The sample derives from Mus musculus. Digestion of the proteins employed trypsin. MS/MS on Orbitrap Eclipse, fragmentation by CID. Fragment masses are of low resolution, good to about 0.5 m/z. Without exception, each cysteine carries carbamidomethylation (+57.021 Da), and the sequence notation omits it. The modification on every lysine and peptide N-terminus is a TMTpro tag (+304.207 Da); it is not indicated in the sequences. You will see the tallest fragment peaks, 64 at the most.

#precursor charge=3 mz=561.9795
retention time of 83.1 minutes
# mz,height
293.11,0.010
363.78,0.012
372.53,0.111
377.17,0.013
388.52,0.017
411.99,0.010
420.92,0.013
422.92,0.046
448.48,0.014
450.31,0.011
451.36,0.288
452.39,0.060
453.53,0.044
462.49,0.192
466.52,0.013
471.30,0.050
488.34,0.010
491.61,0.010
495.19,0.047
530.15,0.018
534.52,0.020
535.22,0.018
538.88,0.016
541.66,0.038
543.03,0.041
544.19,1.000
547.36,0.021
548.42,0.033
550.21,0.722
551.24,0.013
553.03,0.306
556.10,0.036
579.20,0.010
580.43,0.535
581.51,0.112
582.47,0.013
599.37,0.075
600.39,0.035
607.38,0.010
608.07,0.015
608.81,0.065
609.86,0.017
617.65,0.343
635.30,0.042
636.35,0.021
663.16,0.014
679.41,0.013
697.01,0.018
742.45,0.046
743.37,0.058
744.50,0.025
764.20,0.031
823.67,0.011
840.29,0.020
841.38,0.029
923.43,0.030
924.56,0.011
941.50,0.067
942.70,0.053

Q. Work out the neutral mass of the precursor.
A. Applying (m/z − 1.00728) × 3 yields 1682.917 Da.

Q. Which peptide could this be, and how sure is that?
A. FFPGSTYEK
Reliability: confident
Runners-up: none

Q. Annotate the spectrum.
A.
y3^2: 372.53
y4^2: 422.92
y1: 451.36
b6-H2O^2: 462.49
b6^2: 471.30
b7^2: 553.03
y2: 580.43
y2+i: 581.51
b2: 599.37
b2+i: 600.39
b8^2: 617.65
y3: 743.37
y3+i: 744.50
b6: 941.50

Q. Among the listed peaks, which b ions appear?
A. b2, b6, b7 and b8.

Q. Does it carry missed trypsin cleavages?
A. There are none.

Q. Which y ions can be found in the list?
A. y1, y2, y3 and y4.

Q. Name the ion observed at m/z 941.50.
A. m/z 941.50 represents b6, namely the first 6 residues (FFPGST), charge 1+.